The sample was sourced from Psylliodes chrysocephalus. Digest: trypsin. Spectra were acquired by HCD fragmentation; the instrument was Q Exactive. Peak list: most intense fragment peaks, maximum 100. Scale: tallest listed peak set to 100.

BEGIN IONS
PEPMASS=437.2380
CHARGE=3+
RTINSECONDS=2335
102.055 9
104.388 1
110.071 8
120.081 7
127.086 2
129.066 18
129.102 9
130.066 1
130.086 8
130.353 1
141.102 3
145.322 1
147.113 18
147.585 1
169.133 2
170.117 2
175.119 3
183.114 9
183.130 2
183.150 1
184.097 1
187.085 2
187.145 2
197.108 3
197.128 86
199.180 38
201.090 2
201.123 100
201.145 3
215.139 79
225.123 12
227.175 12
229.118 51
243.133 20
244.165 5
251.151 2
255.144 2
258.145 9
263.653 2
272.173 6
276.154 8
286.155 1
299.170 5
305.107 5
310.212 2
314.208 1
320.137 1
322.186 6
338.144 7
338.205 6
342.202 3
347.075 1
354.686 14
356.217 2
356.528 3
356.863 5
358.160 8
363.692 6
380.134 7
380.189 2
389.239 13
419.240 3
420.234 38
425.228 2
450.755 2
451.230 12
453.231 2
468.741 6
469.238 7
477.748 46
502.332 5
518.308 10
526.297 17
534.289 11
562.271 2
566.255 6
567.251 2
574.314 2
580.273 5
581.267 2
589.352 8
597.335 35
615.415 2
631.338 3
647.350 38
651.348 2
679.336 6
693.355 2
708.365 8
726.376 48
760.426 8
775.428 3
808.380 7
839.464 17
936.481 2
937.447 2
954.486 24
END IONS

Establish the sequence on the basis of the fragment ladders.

The precursor at m/z 437.2380, charge 3+, has a neutral mass of 1308.692 Da.

The y ions, taken from the C-terminus, build up from water plus a proton (19.018):
y1 147.113: +128.095 = K
y2 276.154: +129.041 = E
y3 389.239: +113.085 = L/I
y4 526.297: +137.058 = H
y5 597.335: +71.038 = A
y6 726.376: +129.041 = E
y7 839.464: +113.088 = L/I
y8 954.486: +115.022 = D
MH+ minus the last y ion: 355.21 = a gap, left open

b series, reading in from the N-terminus, initial value a proton (1.007):
b2 243.133: +242.126 = a gap, perhaps E + L/I, or K + N
b3 356.217: +113.084 = L/I

Sequence with mass gaps: <gap 242.126>LDLEAHLEK. Leu and Ile weigh the same, so both are written L.

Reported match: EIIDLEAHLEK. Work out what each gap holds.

EI weighs 242.127, for the gap of 242.126.
Total: 1308.693 Da calculated, 1308.692 Da from the precursor.

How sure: 0.99
Assigned peaks: 102.055 is a1, 110.071 is imm H, 129.102 is y1-H2O, 130.066 is y2-NH3++, 130.086 is y1-NH3, 147.113 is y1, 199.180 is internal-II-CO, 201.123 is internal-ID-CO, 215.139 is a2, 225.123 is b2-H2O, 227.175 is internal-II, 229.118 is internal-ID, 243.133 is b2, 251.151 is internal-HL, 258.145 is y2-H2O, 263.653 is y4++, 276.154 is y2, 299.170 is y5++, 320.137 is internal-EAH-H2O, 322.186 is internal-AHL, 338.144 is internal-EAH, 338.205 is b3-H2O, 342.202 is internal-IID, 354.686 is y6-H2O++, 356.217 is b3, 356.528 is y9+++, 358.160 is internal-DLE, 363.692 is y6++, 380.189 is internal-HLE, 389.239 is y3, 420.234 is y7++, 451.230 is internal-LEAH, 453.231 is b4-H2O, 468.741 is y8-H2O++, 469.238 is y8-NH3++, 477.748 is y8++, 526.297 is y4, 534.289 is y9++, 597.335 is y5, 708.365 is y6-H2O, 726.376 is y6, 839.464 is y7, 936.481 is y8-H2O, 954.486 is y8